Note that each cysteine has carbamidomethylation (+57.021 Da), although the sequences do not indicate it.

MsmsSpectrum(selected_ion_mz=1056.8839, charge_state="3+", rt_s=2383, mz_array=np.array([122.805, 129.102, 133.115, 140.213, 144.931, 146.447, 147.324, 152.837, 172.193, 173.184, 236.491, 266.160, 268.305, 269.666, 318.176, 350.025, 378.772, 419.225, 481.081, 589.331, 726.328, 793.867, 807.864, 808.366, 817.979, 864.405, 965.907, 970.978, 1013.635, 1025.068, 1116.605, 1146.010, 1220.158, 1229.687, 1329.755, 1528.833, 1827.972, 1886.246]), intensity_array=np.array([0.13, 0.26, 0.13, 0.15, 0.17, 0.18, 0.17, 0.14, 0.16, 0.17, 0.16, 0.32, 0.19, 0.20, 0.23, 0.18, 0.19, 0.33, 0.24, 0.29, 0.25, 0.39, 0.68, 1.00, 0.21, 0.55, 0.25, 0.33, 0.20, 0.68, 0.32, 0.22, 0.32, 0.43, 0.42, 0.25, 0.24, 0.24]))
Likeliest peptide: HKAEYTPHVDTGDYIIVLNADKVAVTGNK - probable
Mods: none
Theoretical neutral mass: 3167.6251 Da
Matched intensity: 45%
Backbone bonds with an ion: 10 of 28
Species: Escherichia coli
What each peak is: 808.37 is b14²⁺+i | 807.86 is b14²⁺ | 864.41 is b15²⁺ | 1229.69 is y12 | 419.23 is y4 | 266.16 is b2 | 1220.16 is y23²⁺ | 1116.61 is y11 | 589.33 is y6 | 129.10 is y1-H2O | 726.33 is b13²⁺ | 318.18 is y3

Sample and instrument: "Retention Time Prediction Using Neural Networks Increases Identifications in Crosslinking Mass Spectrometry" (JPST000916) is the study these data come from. Origin (species): Escherichia coli. E. coli K-12 lysate SEC-fractionated, crosslinked with DSS, pooled, reduced/alkylated, LysC/trypsin digested, SCX and hSAX fractionated; nano-RP C18 50 cm LC, Q Exactive HF (or Fusion Lumos), top10 stepped-HCD, precursors z=3-6. Sample details: material: Fanconi anaemia monoubiquitin ligase complex; extract: SCX fractionation; fraction: SCX 25 to 28. The protease used was trypsin.